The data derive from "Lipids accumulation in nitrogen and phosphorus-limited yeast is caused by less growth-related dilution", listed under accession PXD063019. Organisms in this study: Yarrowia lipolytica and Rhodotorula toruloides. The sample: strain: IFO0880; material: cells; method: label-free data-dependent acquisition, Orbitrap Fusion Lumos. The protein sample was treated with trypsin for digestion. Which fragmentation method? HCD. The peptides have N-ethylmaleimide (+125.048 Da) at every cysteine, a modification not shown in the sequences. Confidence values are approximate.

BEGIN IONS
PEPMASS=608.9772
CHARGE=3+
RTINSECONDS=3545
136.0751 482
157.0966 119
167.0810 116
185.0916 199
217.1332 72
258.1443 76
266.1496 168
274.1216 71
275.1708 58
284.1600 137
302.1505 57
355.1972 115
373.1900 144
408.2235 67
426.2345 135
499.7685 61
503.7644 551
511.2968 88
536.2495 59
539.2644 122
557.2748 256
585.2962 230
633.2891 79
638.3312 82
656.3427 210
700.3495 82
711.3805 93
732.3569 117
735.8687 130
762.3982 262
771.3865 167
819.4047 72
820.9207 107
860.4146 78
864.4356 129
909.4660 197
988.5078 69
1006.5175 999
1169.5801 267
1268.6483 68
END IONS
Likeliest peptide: PSVAAMVYPFGGHHVQK
Chance of being right: 0.99
Runners-up: none
Molecular formula: C84H125N23O21S; Explained intensity: 92%; Backbone bonds with an ion: 12 of 16; Measured neutral mass: 1823.910 Da; Cleavage: one end was not made by the enzyme; Residues whose order the peaks leave open: G11-H13, H14-V15, Q16-K17
Fragment assignments: 136.0751: immonium Y, 157.0966: a2, 167.0810: b2-H2O, 185.0916: b2, 258.1443: y2-NH3, 266.1496: b3-H2O, 274.1216: int. AAM, 275.1708: y2, 284.1600: b3, 302.1505: int. AMV, 355.1972: b4, 373.1900: y7-NH3²⁺, 408.2235: b5-H2O, 426.2345: b5, 503.7644: y9²⁺, 511.2968: y4, 539.2644: b6-H2O, 557.2748: b6, 585.2962: y10²⁺, 633.2891: int. PFGGHH, 638.3312: b7-H2O, 656.3427: b7, 700.3495: y12²⁺, 735.8687: y13²⁺, 762.3982: y7, 771.3865: y14²⁺, 819.4047: b8, 820.9207: y15²⁺, 864.4356: y16²⁺, 909.4660: y8, 1006.5175: y9, 1169.5801: y10, 1268.6483: y11